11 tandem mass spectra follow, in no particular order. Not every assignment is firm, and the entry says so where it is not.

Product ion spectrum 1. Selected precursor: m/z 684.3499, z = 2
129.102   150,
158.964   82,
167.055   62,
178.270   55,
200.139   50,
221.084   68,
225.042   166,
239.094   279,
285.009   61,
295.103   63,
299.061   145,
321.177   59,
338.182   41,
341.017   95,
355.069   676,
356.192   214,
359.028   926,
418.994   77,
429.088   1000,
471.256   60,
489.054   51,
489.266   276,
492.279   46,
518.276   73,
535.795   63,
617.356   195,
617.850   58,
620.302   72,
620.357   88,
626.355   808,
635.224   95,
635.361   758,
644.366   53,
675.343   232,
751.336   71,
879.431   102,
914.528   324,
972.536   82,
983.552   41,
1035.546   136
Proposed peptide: KASS(ph)PTVKPASSK 95%
Fragment assignments: 129.102 y1-H2O | 200.139 b2 | 321.177 y3 | 356.192 b4-H3PO4 | 471.256 y5-H2O | 489.266 y5 | 492.279 y10-H3PO4++ | 535.795 y11-H3PO4++ | 617.356 y6 | 620.302 y12++ | 635.361 p-H3PO4++ | 675.343 p-H2O++ | 751.336 b7 | 879.431 b8 | 914.528 y9 | 983.552 y10-H3PO4

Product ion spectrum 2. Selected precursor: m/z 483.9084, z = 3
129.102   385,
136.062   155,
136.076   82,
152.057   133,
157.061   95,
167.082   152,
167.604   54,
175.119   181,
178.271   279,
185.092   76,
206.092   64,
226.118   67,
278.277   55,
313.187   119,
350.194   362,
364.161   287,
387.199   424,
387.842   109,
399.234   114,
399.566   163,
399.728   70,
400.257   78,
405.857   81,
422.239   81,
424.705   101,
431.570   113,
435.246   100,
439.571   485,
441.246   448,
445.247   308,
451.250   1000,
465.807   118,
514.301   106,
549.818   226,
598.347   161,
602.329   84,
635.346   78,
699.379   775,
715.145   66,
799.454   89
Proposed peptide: SS(ph)PATKVPSKPDR 75% / S(ph)SPATKVPSKPDR 20%
Localization is not certain.
Fragment assignments (best match): 157.061 b2-H3PO4 | 167.082 internal PS-H2O | 175.119 y1 | 185.092 internal PS | 313.187 internal PSK | 350.194 y6++ | 387.199 y3 | 399.234 y11+++ | 399.566 y11+++ 13C | 399.728 y7++ | 400.257 internal ATKV | 424.705 b8++ | 451.250 p-H3PO4+++ | 514.301 y9++ | 549.818 y10++ | 598.347 y11++ | 602.329 y5 | 699.379 y6

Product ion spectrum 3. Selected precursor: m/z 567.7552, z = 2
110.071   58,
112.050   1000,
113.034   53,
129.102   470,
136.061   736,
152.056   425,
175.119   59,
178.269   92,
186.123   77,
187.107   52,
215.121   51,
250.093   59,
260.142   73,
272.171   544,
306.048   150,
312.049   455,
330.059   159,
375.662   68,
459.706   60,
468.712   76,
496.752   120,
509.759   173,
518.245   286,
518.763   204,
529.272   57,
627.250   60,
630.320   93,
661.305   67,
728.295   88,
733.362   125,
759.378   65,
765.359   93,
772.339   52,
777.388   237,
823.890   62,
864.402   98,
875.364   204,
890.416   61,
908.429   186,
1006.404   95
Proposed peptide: KMFTSTS(ph)PR 90% / KMFTS(ph)TSPR 5%
Localization is not certain.
Fragment assignments (best match): 175.119 y1 | 260.142 b2 | 272.171 y2 | 518.763 p-H3PO4++ | 529.272 y5-H3PO4 | 627.250 y5 | 630.320 y6-H3PO4 | 728.295 y6 | 765.359 b7-H3PO4 | 777.388 y7-H3PO4 | 875.364 y7 | 908.429 y8-H3PO4 | 1006.404 y8

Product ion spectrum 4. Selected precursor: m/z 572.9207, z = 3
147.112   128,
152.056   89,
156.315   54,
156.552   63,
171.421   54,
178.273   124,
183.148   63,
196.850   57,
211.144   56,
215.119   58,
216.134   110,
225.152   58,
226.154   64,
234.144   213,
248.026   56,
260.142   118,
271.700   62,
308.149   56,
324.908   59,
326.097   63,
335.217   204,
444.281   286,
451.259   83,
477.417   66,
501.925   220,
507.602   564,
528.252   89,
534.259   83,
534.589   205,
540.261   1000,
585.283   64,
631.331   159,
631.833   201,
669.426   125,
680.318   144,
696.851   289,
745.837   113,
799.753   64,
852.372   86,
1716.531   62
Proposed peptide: KMS(ph)FSGYS(ph)PKPISK 45% / KMSFS(ph)GYS(ph)PKPISK 45%
Localization is not certain.
Fragment assignments (best match): 147.112 y1 | 183.148 internal PI-CO | 211.144 internal PI | 216.134 y2-H2O | 226.154 internal PK | 234.144 y2 | 260.142 b2 | 335.217 y6++ | 444.281 y4 | 451.259 y8-H3PO4++ | 540.261 p-H3PO4+++ | 669.426 y6 | 680.318 y12-H3PO4++ | 745.837 y13-H3PO4++

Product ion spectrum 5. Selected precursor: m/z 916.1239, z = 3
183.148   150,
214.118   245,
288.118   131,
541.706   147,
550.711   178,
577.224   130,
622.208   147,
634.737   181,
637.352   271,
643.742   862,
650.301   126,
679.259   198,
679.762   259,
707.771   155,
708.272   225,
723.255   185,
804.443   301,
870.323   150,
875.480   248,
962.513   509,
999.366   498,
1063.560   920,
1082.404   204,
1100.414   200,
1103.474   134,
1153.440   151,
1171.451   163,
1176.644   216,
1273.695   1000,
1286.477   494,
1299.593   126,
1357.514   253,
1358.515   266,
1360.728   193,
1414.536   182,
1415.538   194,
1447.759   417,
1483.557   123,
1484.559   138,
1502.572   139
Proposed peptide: unidentified

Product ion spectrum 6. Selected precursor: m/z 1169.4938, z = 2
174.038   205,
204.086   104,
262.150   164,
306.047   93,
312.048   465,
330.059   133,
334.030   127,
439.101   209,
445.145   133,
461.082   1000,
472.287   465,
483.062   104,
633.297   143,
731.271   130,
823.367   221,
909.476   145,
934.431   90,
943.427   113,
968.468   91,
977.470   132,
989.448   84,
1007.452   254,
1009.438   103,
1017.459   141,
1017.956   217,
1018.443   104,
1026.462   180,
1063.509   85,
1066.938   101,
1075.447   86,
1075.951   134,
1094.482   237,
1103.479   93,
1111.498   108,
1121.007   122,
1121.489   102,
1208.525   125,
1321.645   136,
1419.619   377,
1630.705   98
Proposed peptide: not identified

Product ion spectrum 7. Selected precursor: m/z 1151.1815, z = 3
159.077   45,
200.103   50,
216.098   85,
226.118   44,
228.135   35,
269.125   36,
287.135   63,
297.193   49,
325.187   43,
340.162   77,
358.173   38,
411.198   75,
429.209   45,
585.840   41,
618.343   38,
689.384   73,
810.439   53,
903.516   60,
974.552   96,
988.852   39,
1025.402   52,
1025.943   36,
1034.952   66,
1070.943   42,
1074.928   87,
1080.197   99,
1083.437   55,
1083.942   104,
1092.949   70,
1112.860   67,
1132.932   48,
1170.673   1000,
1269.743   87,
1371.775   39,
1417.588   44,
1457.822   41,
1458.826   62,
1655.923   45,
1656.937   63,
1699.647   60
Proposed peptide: unassigned

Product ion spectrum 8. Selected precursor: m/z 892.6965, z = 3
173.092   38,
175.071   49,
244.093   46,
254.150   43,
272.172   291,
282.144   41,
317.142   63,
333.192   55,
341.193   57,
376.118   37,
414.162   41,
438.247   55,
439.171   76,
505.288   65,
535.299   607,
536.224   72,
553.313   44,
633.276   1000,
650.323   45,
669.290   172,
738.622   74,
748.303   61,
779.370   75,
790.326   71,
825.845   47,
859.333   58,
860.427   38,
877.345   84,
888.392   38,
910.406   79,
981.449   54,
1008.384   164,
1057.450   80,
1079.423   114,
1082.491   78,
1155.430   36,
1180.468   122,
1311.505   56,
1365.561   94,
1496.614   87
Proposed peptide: SSS(ph)STSLNSHSPLMTAMEDPPS(ph)PR 30% / SSSSTS(ph)LNSHSPLMTAMEDPPS(ph)PR 25% / SSSS(ph)TSLNSHSPLMTAMEDPPS(ph)PR 20% / SSSST(ph)SLNSHSPLMTAMEDPPS(ph)PR 10%
Localization is not certain.
Fragment assignments (best match): 173.092 internal TA | 175.071 b2 | 244.093 b3-H3PO4 | 272.172 y2 | 317.142 y5++ | 341.193 y3-H3PO4 | 376.118 internal MED | 438.247 y4-H3PO4 | 439.171 y3 | 535.299 y5-H3PO4 | 536.224 y4 | 633.276 y5 | 650.323 y6-H3PO4 | 748.303 y6 | 779.370 y7-H3PO4 | 790.326 b15-H2O++ | 825.845 b16-H2O++ | 859.333 y7-H2O | 877.345 y7 | 910.406 y8-H3PO4 | 981.449 y9-H3PO4 | 1008.384 y8 | 1057.450 b11-H3PO4 | 1079.423 y9 | 1082.491 y10-H3PO4 | 1155.430 b11 | 1180.468 y10 | 1311.505 y11 | 1365.561 b13 | 1496.614 b14

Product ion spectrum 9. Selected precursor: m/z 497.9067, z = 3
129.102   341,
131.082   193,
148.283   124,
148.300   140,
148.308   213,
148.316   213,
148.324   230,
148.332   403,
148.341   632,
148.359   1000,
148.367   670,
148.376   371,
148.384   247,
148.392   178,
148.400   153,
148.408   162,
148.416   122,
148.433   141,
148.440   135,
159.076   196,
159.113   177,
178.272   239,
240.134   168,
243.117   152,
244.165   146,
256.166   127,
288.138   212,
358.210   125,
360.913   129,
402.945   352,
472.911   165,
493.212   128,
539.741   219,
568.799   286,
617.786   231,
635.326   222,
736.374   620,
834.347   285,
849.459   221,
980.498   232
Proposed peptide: ASVGVMITAS(ph)HNPK 90% / ASVGVMIT(ph)ASHNPK 5%
Localization is not certain.
Fragment assignments (best match): 129.102 y1-H2O | 131.082 a2 | 159.076 b2 | 240.134 b3-H2O | 244.165 y2 | 256.166 internal VGV | 288.138 internal GVM | 358.210 y3 | 539.741 y9++ | 568.799 y11-H3PO4++ | 617.786 y11++ | 635.326 y6-H3PO4 | 736.374 y7-H3PO4 | 834.347 y7 | 849.459 y8-H3PO4 | 980.498 y9-H3PO4

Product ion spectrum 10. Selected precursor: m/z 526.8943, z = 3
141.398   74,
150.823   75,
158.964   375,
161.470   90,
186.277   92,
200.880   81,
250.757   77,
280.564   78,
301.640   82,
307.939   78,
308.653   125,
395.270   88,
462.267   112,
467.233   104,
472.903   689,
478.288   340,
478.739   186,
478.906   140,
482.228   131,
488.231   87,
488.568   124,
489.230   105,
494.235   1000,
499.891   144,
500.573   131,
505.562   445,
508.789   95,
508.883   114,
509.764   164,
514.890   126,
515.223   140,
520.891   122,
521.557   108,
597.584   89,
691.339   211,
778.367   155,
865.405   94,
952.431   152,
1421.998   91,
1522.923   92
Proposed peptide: unidentified

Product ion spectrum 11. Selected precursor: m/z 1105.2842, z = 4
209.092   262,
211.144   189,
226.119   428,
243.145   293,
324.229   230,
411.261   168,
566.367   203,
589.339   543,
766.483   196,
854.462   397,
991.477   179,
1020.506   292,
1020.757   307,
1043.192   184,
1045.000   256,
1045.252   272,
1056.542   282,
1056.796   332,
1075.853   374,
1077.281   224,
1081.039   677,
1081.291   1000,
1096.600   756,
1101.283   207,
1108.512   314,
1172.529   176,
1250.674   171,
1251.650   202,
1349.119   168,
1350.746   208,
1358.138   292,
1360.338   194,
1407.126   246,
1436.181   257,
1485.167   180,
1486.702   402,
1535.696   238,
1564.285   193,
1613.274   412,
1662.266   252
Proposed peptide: no reliable match

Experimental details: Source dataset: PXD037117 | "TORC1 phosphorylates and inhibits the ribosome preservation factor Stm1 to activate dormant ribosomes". Species listed for the study: Saccharomyces cerevisiae and Homo sapiens. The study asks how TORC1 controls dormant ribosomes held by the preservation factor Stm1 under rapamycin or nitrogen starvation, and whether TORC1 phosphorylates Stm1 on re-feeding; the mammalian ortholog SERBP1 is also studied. The measurements were made on Orbitrap Fusion Lumos.